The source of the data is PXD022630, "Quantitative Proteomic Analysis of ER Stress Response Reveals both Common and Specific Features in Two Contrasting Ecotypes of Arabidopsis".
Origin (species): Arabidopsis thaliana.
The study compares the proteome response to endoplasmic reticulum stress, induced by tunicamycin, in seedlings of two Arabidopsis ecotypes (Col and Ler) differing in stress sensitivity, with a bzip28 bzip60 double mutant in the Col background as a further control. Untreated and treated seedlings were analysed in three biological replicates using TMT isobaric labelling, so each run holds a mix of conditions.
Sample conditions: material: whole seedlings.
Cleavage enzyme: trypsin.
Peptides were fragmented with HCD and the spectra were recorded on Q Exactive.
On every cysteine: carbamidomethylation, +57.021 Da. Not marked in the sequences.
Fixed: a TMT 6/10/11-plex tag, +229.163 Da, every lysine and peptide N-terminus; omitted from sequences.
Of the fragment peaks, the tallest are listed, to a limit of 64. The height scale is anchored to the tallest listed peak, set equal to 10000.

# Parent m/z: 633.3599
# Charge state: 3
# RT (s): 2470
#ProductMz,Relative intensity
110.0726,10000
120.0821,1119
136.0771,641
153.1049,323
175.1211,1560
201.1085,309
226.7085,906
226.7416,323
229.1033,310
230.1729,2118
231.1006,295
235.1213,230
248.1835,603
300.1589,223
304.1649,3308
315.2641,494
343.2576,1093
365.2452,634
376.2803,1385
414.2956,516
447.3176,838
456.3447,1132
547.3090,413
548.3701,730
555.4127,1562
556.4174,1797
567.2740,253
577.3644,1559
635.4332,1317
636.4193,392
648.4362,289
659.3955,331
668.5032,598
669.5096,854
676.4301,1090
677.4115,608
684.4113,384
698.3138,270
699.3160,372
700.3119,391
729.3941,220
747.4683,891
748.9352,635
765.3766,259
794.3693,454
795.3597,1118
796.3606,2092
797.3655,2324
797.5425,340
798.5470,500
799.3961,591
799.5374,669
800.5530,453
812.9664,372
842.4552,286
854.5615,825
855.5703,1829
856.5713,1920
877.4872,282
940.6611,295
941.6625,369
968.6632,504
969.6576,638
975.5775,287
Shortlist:
* ILVIEGLHPMFDER (near certain)
Elemental formula: C84[13C]4H141N20[15N]O23S
Monoisotopic mass: 1897.0334 Da
Intensity explained: 41%
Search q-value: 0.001
Source protein: Phosphoribulokinase, chloroplastic (At1g32060, P25697)
Precursor neutral mass: 1897.058 Da
Residues whose order the peaks leave open: L7-D12
Annotated peaks:
- y1+, 175.12
- y2+, 304.16
- b1+, 343.26
- b2+, 456.34
- b3+, 555.41
- b4+, 668.50
- b5+, 797.54
- b6+, 854.56
- a1+, 315.26
- IEG internal, 300.16
- H immonium, 110.07
- F immonium, 120.08
- cleaved tag, 230.17